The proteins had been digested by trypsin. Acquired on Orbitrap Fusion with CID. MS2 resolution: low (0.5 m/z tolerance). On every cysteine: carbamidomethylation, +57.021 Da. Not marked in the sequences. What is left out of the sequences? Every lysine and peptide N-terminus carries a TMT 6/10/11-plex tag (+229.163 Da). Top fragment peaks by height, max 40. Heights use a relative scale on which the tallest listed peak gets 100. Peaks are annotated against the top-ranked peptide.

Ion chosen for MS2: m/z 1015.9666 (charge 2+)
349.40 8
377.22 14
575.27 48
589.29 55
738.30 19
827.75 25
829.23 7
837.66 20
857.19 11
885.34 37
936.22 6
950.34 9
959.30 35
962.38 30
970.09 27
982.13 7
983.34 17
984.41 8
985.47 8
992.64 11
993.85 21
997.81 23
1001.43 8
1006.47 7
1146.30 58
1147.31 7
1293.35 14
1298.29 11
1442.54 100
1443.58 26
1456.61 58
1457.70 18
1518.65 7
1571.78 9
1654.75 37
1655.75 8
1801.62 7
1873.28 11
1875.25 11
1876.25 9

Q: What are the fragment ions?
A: y9 1146.30 | y11 1456.61 | b3 575.27 | b5 885.34 | b4 738.30 | y11 iso1 1457.70 | y10 1293.35 | y12 1571.78 | b13²⁺ 950.34 | b10 1518.65 | y9 iso1 1147.31

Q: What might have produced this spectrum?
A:
- TEDYFPCCSERPQL	0.99

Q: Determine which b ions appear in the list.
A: b3, b4, b5, b10 and b13.

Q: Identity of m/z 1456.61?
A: Peak at m/z 1456.61, assigned y11: the last 11 residues (YFPCCSERPQL), charge 1+.